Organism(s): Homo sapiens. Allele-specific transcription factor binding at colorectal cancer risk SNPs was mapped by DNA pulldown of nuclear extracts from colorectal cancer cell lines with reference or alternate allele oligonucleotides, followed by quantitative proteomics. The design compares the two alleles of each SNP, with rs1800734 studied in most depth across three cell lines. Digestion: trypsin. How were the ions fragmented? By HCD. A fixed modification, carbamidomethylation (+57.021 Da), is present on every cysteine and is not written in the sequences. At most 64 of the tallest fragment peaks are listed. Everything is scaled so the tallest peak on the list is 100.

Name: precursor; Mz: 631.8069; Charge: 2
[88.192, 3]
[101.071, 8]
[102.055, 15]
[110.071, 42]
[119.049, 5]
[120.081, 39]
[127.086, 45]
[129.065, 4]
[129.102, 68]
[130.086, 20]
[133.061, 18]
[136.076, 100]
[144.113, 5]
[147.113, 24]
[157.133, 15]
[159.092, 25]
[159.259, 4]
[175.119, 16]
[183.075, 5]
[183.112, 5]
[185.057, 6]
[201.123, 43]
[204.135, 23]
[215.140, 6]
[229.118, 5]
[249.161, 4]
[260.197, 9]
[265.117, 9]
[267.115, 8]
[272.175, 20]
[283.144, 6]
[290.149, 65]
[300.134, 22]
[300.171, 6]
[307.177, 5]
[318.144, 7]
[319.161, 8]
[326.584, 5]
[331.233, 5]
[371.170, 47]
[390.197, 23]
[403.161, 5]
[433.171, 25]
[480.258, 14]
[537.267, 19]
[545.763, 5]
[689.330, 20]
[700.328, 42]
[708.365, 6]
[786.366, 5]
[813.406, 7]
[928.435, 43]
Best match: [Carbamyl]-KYDIYFADGK (confident)
Modified residues: carbamylation on the N-terminus
Molecular formula: C59H83N13O18
Calculated monoisotopic mass: 1261.5979 Da
Matched intensity: 46%
Bond coverage: 8 of 9
Protein: E3 ubiquitin-protein ligase ZNF598 (ZNF598, Q86UK7)
Protein positions: 97-106
Precursor neutral mass: 1261.599 Da
Order not shown by the fragments: K1-Y2
Labelled peaks:
120.08 → Imm-F
129.10 → y1-H2O
130.09 → y1-NH3
136.08 → Imm-Y
144.11 → a1
147.11 → y1
204.14 → y2
307.18 → a2
318.14 → b2-NH3
319.16 → y3
390.20 → y4
433.17 → b3-NH3
537.27 → y5
700.33 → y6
813.41 → y7
928.44 → y8